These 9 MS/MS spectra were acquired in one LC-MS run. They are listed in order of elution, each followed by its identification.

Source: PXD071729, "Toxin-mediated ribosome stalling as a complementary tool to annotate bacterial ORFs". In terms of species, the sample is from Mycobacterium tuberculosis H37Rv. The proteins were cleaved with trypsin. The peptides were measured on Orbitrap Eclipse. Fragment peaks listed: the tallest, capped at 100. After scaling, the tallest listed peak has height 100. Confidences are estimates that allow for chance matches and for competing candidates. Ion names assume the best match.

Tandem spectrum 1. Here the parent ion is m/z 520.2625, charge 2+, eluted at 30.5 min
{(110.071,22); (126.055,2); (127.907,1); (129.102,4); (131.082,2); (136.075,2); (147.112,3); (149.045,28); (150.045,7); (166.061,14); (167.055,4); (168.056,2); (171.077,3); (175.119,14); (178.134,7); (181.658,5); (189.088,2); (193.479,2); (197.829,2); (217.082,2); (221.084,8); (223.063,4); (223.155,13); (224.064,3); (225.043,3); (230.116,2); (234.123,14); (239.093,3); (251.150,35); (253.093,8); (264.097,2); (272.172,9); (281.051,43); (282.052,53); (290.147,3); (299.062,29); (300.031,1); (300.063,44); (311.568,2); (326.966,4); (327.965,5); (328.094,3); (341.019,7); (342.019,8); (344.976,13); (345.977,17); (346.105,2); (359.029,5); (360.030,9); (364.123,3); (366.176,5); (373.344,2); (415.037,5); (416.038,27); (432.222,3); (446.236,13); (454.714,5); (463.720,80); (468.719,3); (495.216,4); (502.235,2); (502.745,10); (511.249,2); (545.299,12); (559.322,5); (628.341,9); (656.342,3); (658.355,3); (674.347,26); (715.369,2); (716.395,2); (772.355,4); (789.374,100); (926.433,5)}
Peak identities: immonium H (110.071); y1 (175.119); a2 (223.155); b2 (251.150); int HD (253.093); b3 (366.176); y3 (432.222); y7-H2O^2 (454.714); y7^2 (463.720); b4 (495.216); y4 (545.299); y5-H2O (656.342); y5 (674.347); y6 (789.374); y7 (926.433)
Interpretation: LHDELQER [firm, 99%]

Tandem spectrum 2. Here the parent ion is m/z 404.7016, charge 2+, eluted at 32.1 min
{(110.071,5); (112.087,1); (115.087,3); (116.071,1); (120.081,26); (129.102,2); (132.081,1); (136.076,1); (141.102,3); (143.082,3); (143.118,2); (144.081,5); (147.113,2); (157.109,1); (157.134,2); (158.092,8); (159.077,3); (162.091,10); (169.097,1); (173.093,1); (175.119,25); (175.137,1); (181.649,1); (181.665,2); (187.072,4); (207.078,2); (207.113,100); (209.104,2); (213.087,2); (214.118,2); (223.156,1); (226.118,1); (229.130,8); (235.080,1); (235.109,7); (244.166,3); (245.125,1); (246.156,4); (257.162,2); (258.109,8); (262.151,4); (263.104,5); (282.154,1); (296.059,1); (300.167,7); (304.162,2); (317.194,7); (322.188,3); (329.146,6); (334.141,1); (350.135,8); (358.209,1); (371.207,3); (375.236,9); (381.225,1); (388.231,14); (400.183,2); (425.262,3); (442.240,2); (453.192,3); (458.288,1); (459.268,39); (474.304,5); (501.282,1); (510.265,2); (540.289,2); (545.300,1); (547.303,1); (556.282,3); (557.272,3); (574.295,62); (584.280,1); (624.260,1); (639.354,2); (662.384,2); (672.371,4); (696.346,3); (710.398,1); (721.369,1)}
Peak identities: immonium R-NH3 (112.087); int AA-CO (115.087); immonium F (120.081); int AA (143.082); y1-H2O (157.109); y1-NH3 (158.092); int DA-CO (159.077); y1 (175.119); int DA (187.072); a2 (207.113); int AAA (214.118); y2-NH3 (229.130); b2 (235.109); y2 (246.156); int DAA (258.109); int FD (263.104); y3-NH3 (300.167); y3 (317.194); int DAAA (329.146); int FDA (334.141); b3 (350.135); y4-NH3 (371.207); y4 (388.231); y5-NH3 (442.240); y5 (459.268); y6-H2O (556.282); y6-NH3 (557.272); y6 (574.295); y7 (721.369)
Interpretation: SFDAAAAR [firm, 99%]

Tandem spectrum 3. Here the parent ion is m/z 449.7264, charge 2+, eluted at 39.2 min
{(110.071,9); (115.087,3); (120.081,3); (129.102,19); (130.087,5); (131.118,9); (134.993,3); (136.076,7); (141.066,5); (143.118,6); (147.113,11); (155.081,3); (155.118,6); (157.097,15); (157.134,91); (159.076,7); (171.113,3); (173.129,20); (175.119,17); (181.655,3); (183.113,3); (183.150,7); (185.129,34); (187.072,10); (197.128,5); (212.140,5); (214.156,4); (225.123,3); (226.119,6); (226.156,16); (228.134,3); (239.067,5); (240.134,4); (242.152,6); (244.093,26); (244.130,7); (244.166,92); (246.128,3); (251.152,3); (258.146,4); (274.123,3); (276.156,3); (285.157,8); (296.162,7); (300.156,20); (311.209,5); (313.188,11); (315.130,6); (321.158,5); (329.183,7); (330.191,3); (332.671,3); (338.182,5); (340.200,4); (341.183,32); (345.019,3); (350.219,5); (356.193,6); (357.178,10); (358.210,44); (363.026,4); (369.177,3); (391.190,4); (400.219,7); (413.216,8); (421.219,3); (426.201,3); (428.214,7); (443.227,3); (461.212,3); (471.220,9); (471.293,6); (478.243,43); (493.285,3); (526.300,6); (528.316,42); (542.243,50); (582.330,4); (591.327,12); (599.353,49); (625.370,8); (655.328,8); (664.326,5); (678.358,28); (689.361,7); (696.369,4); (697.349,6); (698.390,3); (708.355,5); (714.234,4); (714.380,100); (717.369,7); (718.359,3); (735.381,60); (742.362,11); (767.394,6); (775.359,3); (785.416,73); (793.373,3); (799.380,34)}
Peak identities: a2 (129.102); immonium Y (136.076); b2 (157.097); y1 (175.119); b3-H2O (226.119); b3 (244.130); y2-NH3 (321.158); y2 (338.182); y7-H2O^2 (391.190); y3-CH4SO (421.219); y4-CH4SO (478.243); y4 (542.243); y5-CH4SO (591.327); y5 (655.328); y6-CH4SO (678.358); y7-CH4SO (735.381); y6 (742.362); y7 (799.380)
Interpretation: VGSIGM(ox)YR [good, 90%]
Another precursor seems to contribute: LADAGLNPK [z=2] - y1 (147.113); b2 (185.129); y2 (244.166); b3 (300.156); y3 (358.210); b5 (428.214); y4 (471.293); y5 (528.316); y6 (599.353); y7 (714.380); y8 (785.416)

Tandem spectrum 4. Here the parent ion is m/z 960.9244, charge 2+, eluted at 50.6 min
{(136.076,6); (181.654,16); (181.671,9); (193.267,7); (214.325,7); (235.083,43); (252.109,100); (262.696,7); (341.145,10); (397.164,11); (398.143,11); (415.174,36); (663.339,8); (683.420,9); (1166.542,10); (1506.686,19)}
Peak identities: immonium Y (136.076); b2-NH3 (235.083); b2 (252.109); int PQD (341.145); b3-H2O (397.164); b3-NH3 (398.143); b3 (415.174); y6 (663.339); y10 (1166.542); y13 (1506.686)
Interpretation: NHYPQDLEC(cam)TAQESTK [good, 90%]

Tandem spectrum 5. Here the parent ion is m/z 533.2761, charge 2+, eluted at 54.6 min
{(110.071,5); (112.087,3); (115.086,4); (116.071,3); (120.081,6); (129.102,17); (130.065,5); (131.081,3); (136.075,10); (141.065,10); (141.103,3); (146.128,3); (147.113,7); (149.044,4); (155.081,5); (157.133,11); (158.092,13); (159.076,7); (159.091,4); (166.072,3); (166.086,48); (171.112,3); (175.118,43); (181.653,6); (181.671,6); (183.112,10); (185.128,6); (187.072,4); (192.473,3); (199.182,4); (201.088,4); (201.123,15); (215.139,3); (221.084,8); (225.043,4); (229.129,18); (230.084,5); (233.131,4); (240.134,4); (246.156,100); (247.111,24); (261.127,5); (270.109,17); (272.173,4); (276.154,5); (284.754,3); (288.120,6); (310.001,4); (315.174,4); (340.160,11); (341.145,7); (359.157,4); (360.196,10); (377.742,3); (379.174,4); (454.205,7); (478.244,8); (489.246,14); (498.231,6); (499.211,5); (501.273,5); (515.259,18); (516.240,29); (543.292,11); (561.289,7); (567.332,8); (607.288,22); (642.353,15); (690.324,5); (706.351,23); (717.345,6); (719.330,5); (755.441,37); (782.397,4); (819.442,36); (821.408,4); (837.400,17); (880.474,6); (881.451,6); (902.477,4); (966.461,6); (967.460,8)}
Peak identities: immonium R-NH3 (112.087); y1-NH3 (158.092); y1 (175.118); b2-CH4SO (183.112); b2 (247.111); y3-CH4SO (315.174); b3 (360.196); y3 (379.174); y4 (478.244); precursor-CH4SO^2 (501.273); y5 (607.288); y6-CH4SO (642.353); y6 (706.351); y7-CH4SO (755.441); y7 (819.442); y8-CH4SO (902.477); y8 (966.461)
Interpretation: VM(ox)LVEVM(ox)GR [firm, 99%]

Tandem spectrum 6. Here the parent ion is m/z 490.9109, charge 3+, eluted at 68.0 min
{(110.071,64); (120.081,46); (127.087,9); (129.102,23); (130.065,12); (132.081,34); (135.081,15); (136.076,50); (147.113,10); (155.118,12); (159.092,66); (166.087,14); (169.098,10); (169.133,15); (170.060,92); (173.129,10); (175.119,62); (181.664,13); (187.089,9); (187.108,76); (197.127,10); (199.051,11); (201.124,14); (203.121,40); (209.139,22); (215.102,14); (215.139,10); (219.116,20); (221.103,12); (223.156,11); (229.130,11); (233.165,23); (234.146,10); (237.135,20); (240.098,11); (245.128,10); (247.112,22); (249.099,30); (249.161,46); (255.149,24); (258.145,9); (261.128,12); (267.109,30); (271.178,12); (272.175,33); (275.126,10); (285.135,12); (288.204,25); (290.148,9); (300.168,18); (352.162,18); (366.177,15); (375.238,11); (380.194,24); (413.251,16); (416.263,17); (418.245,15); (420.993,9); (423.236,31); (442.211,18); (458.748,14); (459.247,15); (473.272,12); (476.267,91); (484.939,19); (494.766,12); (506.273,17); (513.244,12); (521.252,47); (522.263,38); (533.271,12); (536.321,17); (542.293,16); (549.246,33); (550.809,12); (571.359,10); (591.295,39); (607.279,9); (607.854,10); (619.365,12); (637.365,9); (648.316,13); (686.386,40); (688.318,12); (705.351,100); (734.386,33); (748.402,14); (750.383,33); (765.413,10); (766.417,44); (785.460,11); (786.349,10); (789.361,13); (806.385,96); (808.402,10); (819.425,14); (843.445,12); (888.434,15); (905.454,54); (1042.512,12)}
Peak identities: immonium H (110.071); immonium W (159.092); y1 (175.119); y2-NH3 (271.178); a2 (272.175); y2 (288.204); int EHV (366.177); int IEH (380.194); y4 (476.267); y9-NH3^2 (513.244); y5 (591.295); y7-NH3 (789.361); y7 (806.385); y8-NH3 (888.434); y8 (905.454); y9 (1042.512)
Interpretation: WIEHVTNDGMLR [firm, 99%]

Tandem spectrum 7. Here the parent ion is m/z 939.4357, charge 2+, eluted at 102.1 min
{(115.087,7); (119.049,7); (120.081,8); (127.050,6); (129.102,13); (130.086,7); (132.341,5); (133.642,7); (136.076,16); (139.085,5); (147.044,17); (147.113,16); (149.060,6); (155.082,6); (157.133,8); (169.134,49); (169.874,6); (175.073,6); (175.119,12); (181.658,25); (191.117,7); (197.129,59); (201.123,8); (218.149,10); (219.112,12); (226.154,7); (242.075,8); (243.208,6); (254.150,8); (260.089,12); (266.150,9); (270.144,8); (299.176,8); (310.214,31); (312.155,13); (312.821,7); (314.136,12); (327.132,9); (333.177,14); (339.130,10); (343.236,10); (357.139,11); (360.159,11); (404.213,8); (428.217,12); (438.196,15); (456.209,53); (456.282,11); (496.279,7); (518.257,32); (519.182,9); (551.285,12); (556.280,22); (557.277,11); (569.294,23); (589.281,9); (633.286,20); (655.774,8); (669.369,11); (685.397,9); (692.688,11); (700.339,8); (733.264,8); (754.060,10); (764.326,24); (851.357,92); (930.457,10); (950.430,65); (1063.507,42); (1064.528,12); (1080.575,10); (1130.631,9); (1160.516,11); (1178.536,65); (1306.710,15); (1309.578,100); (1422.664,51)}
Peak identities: y1-H2O (129.102); y1-NH3 (130.086); y1 (147.113); int PV-CO (169.134); int PV (197.129); y2-NH3 (201.123); y2 (218.149); b3-H2O (242.075); b3 (260.089); int PVI (310.214); y3 (333.177); b4-H2O (339.130); b4 (357.139); int IMD (360.159); y4 (404.213); a5 (428.217); b5-H2O (438.196); b5 (456.209); y5 (518.257); b6-H2O (551.285); int PVIMD (556.280); b6 (569.294); y6 (633.286); int PVIMDL (669.369); b7 (700.339); y7 (764.326); y8 (851.357); y9 (950.430); y10 (1063.507); y11-H2O (1160.516); y11 (1178.536); y12 (1309.578); y13 (1422.664)
Interpretation: DGSPVIMDLVSMDNADAK [firm, 99%]

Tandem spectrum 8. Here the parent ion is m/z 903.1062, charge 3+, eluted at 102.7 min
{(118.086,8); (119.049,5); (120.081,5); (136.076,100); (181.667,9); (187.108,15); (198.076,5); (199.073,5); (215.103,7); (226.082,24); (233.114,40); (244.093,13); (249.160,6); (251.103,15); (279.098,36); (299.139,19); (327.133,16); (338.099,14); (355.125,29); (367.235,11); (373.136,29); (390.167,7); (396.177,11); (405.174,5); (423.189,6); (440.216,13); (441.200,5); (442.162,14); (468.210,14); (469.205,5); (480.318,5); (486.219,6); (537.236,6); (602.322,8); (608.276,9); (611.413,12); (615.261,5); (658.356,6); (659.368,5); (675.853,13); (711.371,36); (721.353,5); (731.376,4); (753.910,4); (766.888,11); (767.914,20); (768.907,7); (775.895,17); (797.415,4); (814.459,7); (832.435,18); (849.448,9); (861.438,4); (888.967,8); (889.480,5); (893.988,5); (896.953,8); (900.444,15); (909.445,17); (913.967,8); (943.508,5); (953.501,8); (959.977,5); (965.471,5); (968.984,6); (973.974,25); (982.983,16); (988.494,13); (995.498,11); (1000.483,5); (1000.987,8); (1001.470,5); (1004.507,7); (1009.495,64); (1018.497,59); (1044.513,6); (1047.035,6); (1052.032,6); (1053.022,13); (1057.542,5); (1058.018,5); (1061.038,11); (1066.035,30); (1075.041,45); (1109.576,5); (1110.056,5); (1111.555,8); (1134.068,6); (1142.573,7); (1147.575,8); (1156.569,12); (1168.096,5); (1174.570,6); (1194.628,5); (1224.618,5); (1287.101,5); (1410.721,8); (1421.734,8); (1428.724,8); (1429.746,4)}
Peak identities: y1 (118.086); immonium F (120.081); immonium Y (136.076); y2-H2O (215.103); b2-H2O (226.082); y2 (233.114); b2 (244.093); int YD-CO (251.103); int YD (279.098); int YY-CO (299.139); int YY (327.133); b3-H2O (355.125); b3 (373.136); int PYE (390.167); y3 (396.177); int LYY (440.216); int YYD (442.162); b4-H2O (468.210); b4 (486.219); int PYEF (537.236); int PYEFA (608.276); b5 (615.261); int PYEFAL (721.353); b15-H2O^2 (900.444); b15^2 (909.445); b16-H2O^2 (973.974); b16^2 (982.983); y8-H2O (1001.470); b17-H2O^2 (1009.495); b17^2 (1018.497); y17^2 (1047.035); b18-H2O^2 (1066.035); b18^2 (1075.041); y18^2 (1111.555); b19-H2O^2 (1147.575); b19^2 (1156.569); y19^2 (1168.096); b10 (1194.628); b21-NH3^2 (1287.101); b12-H2O (1410.721); b12 (1428.724)
Interpretation: ENEIEPVNIRPHPYEFALYYDV [firm, 99%]

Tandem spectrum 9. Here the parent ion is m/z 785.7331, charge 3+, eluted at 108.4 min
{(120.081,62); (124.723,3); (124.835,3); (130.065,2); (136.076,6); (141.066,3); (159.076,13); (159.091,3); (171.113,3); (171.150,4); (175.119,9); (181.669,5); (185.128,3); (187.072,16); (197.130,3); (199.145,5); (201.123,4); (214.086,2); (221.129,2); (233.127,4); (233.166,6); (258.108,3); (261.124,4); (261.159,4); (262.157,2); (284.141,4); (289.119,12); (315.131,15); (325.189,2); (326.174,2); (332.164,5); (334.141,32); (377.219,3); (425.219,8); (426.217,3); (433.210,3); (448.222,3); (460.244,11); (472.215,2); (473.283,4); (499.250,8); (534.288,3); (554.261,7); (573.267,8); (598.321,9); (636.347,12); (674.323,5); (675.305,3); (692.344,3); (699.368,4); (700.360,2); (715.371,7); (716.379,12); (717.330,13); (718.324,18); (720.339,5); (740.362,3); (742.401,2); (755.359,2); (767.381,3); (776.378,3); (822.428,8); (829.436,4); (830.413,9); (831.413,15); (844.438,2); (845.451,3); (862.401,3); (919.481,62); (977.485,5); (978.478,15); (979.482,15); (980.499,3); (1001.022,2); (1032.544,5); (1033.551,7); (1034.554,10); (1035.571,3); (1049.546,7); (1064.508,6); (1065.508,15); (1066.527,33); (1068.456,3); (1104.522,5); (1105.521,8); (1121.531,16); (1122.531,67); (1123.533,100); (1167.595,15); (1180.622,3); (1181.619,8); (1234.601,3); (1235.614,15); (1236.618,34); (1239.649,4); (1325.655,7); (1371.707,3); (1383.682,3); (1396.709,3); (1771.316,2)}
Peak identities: immonium F (120.081); immonium Y (136.076); a2 (159.076); immonium W (159.091); y1 (175.119); b2 (187.072); b3 (315.131); int PYA (332.164); int TPYA (433.210); y7^2 (460.244); y4 (473.283); b5 (499.250); b6 (598.321); y5 (636.347); b7 (699.368); y6 (822.428); y7 (919.481); y9 (1167.595); y11 (1325.655); y12 (1396.709)
Interpretation: GEQLAVTPYASATFPWYQLGR [firm, 99%]
Another precursor seems to contribute: DAFLGSFLYEYSR [z=2] - b3 (334.141); y4 (554.261); y8 (1064.508); y9 (1121.531)